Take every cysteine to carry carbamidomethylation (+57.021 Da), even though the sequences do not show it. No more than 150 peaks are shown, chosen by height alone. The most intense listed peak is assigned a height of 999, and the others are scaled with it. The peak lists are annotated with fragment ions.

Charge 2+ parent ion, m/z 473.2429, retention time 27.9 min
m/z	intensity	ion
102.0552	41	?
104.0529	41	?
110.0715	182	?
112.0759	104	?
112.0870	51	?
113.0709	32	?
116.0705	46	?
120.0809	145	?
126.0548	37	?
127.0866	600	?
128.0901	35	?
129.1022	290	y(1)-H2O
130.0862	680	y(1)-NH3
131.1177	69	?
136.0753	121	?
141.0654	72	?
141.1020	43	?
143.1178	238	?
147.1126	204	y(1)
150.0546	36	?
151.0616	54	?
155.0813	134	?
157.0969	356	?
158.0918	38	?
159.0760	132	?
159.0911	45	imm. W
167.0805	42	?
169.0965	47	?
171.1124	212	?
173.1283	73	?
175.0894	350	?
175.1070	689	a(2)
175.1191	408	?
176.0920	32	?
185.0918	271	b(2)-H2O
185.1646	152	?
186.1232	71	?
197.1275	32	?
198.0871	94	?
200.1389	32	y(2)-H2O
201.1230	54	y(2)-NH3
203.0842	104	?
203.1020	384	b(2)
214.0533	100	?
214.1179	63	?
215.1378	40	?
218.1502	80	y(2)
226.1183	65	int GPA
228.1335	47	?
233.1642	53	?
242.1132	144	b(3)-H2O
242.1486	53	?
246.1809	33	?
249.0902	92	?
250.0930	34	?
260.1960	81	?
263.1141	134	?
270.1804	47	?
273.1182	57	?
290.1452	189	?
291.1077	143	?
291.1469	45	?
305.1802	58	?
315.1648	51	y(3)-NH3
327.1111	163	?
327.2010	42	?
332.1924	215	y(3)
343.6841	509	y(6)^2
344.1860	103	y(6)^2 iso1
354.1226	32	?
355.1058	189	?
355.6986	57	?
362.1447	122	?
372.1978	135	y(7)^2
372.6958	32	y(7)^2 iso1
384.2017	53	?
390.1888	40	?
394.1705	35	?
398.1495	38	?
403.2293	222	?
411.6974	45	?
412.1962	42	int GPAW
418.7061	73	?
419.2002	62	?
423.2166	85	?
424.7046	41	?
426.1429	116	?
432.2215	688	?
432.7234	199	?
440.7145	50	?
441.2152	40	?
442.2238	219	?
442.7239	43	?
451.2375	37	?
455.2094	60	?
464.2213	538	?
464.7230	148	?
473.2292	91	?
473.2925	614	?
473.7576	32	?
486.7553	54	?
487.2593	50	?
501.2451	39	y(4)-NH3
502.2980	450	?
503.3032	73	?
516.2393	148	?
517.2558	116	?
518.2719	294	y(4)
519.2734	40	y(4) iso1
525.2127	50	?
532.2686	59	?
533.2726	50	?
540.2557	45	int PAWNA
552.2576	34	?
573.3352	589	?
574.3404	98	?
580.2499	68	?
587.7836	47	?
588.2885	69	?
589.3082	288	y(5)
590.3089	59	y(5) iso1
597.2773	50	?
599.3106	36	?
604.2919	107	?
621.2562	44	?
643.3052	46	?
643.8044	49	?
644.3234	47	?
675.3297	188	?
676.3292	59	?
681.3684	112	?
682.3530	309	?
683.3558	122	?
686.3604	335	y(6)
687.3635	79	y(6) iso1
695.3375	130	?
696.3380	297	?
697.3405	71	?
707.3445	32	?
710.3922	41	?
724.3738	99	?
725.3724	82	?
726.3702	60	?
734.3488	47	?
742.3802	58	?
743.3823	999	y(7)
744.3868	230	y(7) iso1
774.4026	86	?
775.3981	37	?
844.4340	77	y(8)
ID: TTGPAWNAK
Certainty: 0.99
Molecular formula: C42H64N12O13 | Monoisotopic mass: 944.4716 Da | Precursor mass error: -0.4 ppm | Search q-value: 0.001 | Protein match: C-CAP/cofactor C-like domain-containing protein (AXG93_613s1030, A0A176VNS2) | Taxon: Marchantia polymorpha | Neutral mass: 944.471 Da

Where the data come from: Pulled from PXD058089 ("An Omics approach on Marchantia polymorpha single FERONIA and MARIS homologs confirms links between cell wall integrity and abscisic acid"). Organism: Marchantia polymorpha. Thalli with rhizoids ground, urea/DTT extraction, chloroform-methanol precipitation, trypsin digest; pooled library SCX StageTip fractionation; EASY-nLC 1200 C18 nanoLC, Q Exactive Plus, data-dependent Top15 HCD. Sample conditions: run type: fraction series; material: thallus with rhizoids; pooled conditions: Tak-1, Tak-2, Mpfer-1, Mpmri-1; extract: strong cation exchange fractionation; fraction: SCX fraction 6. Digestion of the proteins employed trypsin. Which instrument and fragmentation? Q Exactive Plus and HCD.